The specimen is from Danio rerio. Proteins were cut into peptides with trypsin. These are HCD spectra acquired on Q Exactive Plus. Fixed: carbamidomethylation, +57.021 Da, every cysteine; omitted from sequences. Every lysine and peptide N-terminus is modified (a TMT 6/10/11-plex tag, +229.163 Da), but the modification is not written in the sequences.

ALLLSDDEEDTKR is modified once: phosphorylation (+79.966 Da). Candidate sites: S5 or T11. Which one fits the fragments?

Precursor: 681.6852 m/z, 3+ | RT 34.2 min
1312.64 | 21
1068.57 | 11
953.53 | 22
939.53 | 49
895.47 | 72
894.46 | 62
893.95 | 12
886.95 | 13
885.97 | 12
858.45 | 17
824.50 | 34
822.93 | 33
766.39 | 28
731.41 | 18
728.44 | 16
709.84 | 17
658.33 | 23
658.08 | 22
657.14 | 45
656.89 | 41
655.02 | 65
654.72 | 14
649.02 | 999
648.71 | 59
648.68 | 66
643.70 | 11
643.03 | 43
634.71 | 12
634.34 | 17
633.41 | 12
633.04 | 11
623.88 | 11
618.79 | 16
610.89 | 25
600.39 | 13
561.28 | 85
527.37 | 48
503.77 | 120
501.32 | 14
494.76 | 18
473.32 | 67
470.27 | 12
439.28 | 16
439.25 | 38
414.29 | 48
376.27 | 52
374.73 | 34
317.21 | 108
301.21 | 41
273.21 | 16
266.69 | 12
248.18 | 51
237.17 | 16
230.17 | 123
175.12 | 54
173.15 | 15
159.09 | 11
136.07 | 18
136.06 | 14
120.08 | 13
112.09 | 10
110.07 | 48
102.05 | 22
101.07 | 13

With the modification at S5, the peptide reads ALLLS[+79.9663]DDEEDTKR. When tested against y3(2+) at 317.21, y6(2+) at 503.77 and y7(2+) at 561.28, the placement at S5 holds and the placement at T11 does not.

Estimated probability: 0.99
Fragment assignments: 175.12 -> y1 | 266.69 -> y2(2+) | 633.41 -> y3 | 317.21 -> y3(2+) | 374.73 -> y4(2+) | 439.25 -> y5(2+) | 503.77 -> y6(2+) | 561.28 -> y7(2+) | 618.79 -> y8(2+) | 301.21 -> b1 | 414.29 -> b2 | 527.37 -> b3 | 731.41 -> y4-NH3 | 494.76 -> y6-H2O(2+) | 709.84 -> y10-H3PO4(2+) | 766.39 -> y11-H3PO4(2+) | 822.93 -> y12-H3PO4(2+) | 824.50 -> b6-H3PO4 | 939.53 -> b7-H3PO4 | 1068.57 -> b8-H3PO4 | 1312.64 -> b10-H3PO4 | 885.97 -> b12-H3PO4(2+) | 273.21 -> a1 | 649.02 -> prec-H3PO4(3+) | 102.05 -> immonium E | 112.09 -> immonium R-NH3 | 230.17 -> intact tag